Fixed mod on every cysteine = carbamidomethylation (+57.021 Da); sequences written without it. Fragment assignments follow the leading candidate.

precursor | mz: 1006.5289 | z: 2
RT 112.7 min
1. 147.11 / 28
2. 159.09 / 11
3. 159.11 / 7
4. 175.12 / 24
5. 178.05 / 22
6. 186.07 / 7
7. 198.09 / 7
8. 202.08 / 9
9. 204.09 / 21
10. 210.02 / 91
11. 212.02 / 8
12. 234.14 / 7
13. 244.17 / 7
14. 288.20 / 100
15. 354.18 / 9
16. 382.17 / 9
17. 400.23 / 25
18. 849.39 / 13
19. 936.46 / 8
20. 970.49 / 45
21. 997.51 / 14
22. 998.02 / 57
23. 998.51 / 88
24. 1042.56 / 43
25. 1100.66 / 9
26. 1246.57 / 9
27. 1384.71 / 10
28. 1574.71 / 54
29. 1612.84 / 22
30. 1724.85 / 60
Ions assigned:
y1	175.12
y2	288.20
y9	1042.56
y12	1384.71
y14	1612.84
b3	400.23
b8	970.49
b15	1724.85
parent-NH3++	998.02
Hits:
1. RKDVEINDLNAQVNDLR [0.90]
Mods: none
Molecular formula: C83H142N28O30
Backbone bonds with an ion: 5 of 16
Neutral mass: 2011.043 Da

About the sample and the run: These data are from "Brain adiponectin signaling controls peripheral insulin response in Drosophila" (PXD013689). The sample was prepared from Drosophila melanogaster. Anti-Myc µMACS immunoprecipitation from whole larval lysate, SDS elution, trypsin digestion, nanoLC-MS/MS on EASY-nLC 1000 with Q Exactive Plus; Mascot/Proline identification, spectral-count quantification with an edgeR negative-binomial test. Cleavage enzyme: trypsin.